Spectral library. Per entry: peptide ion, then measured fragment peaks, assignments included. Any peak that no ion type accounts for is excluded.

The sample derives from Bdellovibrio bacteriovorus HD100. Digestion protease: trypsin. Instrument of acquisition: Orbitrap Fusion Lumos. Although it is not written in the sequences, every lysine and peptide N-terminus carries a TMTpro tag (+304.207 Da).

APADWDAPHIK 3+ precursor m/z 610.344
284.124 12 internal PAD
305.214 36 intact tag
306.156 7 internal APH
348.257 13 a(1)
351.235 49 y(3)(2+)
376.251 79 b(1)
399.761 28 y(4)(2+)
435.280 9 y(5)(2+)
451.319 100 y(1)
544.342 23 b(3)
564.403 79 y(2)
585.230 19 internal PADWD
585.833 9 y(7)(2+)
633.315 21 b(9)(2+)
659.368 74 b(4)
701.463 37 y(3)
727.388 18 y(10)(2+)
798.516 31 y(4)
869.556 8 y(5)
960.474 46 b(6)
1031.510 40 b(7)
Reliability: 0.99

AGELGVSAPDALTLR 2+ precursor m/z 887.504
284.124 9 internal APD
305.213 11 intact tag
348.256 8 a(1)
376.251 27 b(1)
389.249 6 y(3)
433.271 10 b(2)
498.257 10 internal PDALT
562.315 27 b(3)
573.371 100 y(5)
675.396 21 b(4)
732.418 13 b(5)
785.448 15 y(7)
831.489 27 b(6)
856.481 14 y(8)
878.497 28 precursor-18(2+)
918.521 13 b(7)
943.516 21 y(9)
971.547 9 b(8)-18
989.557 23 b(8)
1099.610 23 y(11)
1201.640 11 b(10)
1212.689 19 y(12)
1398.755 27 y(14)
Reliability: 0.99

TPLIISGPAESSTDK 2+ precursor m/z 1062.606
305.216 13 intact tag
378.265 13 a(1)
406.262 100 b(1)
451.320 51 y(1)
616.396 44 b(3)
701.491 21 a(4)
729.482 55 b(4)
754.428 14 y(4)
841.458 38 y(5)
842.566 31 b(5)
929.597 10 b(6)
986.622 10 b(7)
1138.587 25 y(8)
1195.617 34 y(9)
1282.648 46 y(10)
1395.730 33 y(11)
1508.825 13 y(12)
1718.952 32 y(14)
Reliability: 0.99